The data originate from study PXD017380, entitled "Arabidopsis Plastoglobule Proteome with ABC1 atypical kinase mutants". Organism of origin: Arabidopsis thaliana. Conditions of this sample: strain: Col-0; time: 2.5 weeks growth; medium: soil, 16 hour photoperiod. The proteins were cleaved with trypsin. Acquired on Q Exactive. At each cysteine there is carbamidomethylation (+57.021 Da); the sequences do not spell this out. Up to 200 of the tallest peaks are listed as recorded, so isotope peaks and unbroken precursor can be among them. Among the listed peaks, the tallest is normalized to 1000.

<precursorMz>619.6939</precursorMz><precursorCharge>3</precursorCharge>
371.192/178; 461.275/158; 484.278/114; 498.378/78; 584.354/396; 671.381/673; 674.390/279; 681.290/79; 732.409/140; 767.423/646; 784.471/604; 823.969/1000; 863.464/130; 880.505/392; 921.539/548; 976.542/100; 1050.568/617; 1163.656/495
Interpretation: PLLADALIEHLSPIQAR (high)
Chemical formula: C84H141N23O24; Precursor mass error: +4.2 ppm; Cleavages seen: 10 of 16; Observed mass: 1856.060 Da
Peaks accounted for: {"823.969": "y15++", "671.381": "y6+", "767.423": "y14++", "1050.568": "y9+", "784.471": "y7+", "921.539": "y8+", "1163.656": "y10+", "584.354": "y5+", "880.505": "y16++", "674.390": "y12++", "371.192": "int LADA", "461.275": "y8++"}